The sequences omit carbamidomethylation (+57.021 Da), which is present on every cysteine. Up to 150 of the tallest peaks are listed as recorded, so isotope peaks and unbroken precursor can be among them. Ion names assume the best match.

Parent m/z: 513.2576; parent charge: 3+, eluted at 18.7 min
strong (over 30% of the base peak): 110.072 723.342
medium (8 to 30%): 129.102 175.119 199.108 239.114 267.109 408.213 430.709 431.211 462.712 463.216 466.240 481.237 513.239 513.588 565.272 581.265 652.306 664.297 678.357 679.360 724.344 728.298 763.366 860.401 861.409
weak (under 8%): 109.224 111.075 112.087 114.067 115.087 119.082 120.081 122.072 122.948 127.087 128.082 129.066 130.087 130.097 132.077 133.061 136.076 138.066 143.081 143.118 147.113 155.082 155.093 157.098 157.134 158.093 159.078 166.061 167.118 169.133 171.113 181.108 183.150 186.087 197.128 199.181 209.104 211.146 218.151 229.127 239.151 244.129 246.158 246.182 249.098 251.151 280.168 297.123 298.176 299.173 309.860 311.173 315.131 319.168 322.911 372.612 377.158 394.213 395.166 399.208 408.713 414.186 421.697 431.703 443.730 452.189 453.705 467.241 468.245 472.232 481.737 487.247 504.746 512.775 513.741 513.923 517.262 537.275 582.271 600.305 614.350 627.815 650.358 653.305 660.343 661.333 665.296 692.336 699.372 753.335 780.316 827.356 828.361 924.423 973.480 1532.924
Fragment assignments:
110.072,imm(H)
111.075,imm(H) 13C
112.087,imm(R-NH3)
115.087,AA-CO internal
136.076,imm(Y)
143.081,AA internal
143.118,GL-CO internal
158.093,y1-NH3
171.113,GL internal
175.119,y1
181.108,HA-CO internal
186.087,QG internal
209.104,HA internal
229.127,y2-NH3
239.114,a2
246.158,y2
249.098,b2-H2O
251.151,IH internal
267.109,b2
299.173,QGL internal
315.131,EQG internal
377.158,b3-H2O
395.166,b3
399.208,b7-H2O 2+
408.213,b7 2+
408.713,b7 2+ 13C
421.697,y8-H2O 2+
430.709,y8 2+
431.211,y8 2+ 13C
443.730,b8 2+
452.189,b4
466.240,y4
467.241,y4 13C
468.245,y4 13C2
487.247,y9 2+
537.275,a5
565.272,b5
581.265,y5
582.271,y5 13C
627.815,y12-NH3 2+
650.358,a6
652.306,y6
653.305,y6 13C
660.343,b6-H2O
661.333,b6-NH3
678.357,b6
679.360,b6 13C
692.336,y13-NH3 2+
723.342,y7
724.344,y7 13C
860.401,y8
861.409,y8 13C
973.480,y9
Interpretation: HEQGLIHAADGYAR
Confidence in the match: firm, 99%
Modifications: none
Calculated mass: 1536.7433 Da
Precursor error: +5.0 ppm
Bonds covered: 11 of 13
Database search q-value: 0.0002
Organism: Anaerostipes caccae
Stretches of unproven order: H1-E2, G11-Y12

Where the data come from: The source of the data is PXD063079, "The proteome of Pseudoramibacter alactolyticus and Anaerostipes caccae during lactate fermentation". The study's record names Anaerostipes caccae and Pseudoramibacter alactolyticus. Mid-exponential cell pellets lysed by bead beating in deoxycholate/B-PER, TCA precipitation, reduction/alkylation, trypsin digestion, C18 tip cleanup; label-free nanoLC-MS/MS on Q Exactive, C18, positive mode, Top10 DDA. Experimental condition: material: cells; time: mid-exponential phase. Proteolysis: trypsin. Spectra were recorded on Q Exactive using HCD fragmentation.